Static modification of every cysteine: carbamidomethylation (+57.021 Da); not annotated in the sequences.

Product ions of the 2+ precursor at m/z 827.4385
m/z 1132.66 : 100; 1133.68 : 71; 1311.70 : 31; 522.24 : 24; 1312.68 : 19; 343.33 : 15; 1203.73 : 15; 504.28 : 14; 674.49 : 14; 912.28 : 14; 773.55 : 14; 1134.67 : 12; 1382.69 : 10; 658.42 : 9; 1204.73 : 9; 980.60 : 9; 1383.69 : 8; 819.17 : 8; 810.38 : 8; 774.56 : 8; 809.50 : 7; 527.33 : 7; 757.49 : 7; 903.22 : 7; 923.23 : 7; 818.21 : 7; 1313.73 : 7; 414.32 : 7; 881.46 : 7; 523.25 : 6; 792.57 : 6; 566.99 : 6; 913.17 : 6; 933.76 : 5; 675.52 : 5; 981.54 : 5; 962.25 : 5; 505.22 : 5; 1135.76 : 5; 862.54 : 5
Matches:
1) TADYAPYVVFIAAPR (99%)
Modifications: none
Calculated mass: 1652.8562 Da
Error: +3.7 ppm
Backbone bonds with an ion: 8 of 14
Observed mass: 1652.862 Da
Order not shown by the fragments: T1-Y4, P6-V8, P14-R15
Matched peaks: {"343.33": "y_3+", "414.32": "y_4+", "504.28": "b_5-H2O+", "522.24": "b_5+", "523.25": "b_5+ isotope", "527.33": "y_5+", "566.99": "y_10++", "674.49": "y_6+", "675.52": "y_6+ isotope", "773.55": "y_7+", "774.56": "y_7+ isotope", "881.46": "b_8+", "980.60": "b_9+", "981.54": "b_9+ isotope", "1132.66": "y_10+", "1133.68": "y_10+ isotope", "1203.73": "y_11+", "1204.73": "y_11+ isotope", "1311.70": "b_12+", "1312.68": "b_12+ isotope", "1382.69": "b_13+", "1383.69": "b_13+ isotope"}

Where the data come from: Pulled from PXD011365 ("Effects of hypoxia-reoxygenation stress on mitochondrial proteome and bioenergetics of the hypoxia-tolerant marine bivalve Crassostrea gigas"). The sample comes from Magallana gigas. Sample details: material: gill mitochondria; extract: phosphoprotein-enriched mitochondrial proteins. Proteins were digested with trypsin. Fragments were measured at unit resolution, so match them within 0.5 m/z.